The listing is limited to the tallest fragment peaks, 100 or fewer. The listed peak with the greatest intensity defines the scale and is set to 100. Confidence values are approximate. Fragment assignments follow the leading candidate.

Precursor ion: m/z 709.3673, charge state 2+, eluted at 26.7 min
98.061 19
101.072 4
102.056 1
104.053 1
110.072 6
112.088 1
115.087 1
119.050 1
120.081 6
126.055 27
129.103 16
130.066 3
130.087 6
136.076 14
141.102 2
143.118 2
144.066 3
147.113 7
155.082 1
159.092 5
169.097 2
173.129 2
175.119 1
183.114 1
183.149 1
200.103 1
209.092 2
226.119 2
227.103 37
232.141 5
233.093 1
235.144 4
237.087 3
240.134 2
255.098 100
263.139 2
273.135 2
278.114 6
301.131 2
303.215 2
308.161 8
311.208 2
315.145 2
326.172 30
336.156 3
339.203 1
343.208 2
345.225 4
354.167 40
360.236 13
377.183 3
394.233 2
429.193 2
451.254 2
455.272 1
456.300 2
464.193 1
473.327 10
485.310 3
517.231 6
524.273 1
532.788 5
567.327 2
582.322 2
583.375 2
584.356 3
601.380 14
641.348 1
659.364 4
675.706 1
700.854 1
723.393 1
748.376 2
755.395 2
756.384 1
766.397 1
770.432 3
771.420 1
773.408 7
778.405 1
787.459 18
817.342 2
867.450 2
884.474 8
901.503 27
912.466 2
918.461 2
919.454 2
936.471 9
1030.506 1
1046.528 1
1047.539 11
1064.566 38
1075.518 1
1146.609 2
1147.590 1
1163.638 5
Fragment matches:
98.061	a1
101.072	imm(Q)
102.056	imm(E)
112.088	imm(R-NH3)
126.055	b1
129.103	y1-H2O
130.087	y1-NH3
136.076	imm(Y)
147.113	y1
159.092	imm(W)
227.103	a2
235.144	internal-VY-CO
237.087	b2-H2O
255.098	b2
263.139	internal-VY
273.135	internal-NW-CO
278.114	internal-YN
301.131	internal-NW
303.215	y2
315.145	internal-WQ
326.172	a3
336.156	b3-H2O
343.208	y3-NH3
354.167	b3
360.236	y3
377.183	internal-VYN
394.233	y6++
451.254	y7++
455.272	internal-QLGR
464.193	internal-YNW
517.231	b4
524.273	y8-NH3++
532.788	y8++
582.322	y9++
584.356	y5-NH3
601.380	y5
700.854	prec-NH3++
770.432	y6-NH3
787.459	y6
884.474	y7-NH3
901.503	y7
1047.539	y8-NH3
1064.566	y8
1146.609	y9-NH3
1163.638	y9
Best match: (+27.99)-PEVYNWQLGRK
Confidence in the match: fairly high
Molecular formula: C65H96N18O18
Explained intensity: 80%
Cleavages seen: 9 of 10
Order not shown by the fragments: Q7-L8

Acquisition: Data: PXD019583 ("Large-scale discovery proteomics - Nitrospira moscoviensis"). The sample was taken from Nitrospira moscoviensis. The proteins were cleaved with trypsin. Measured on Q Exactive.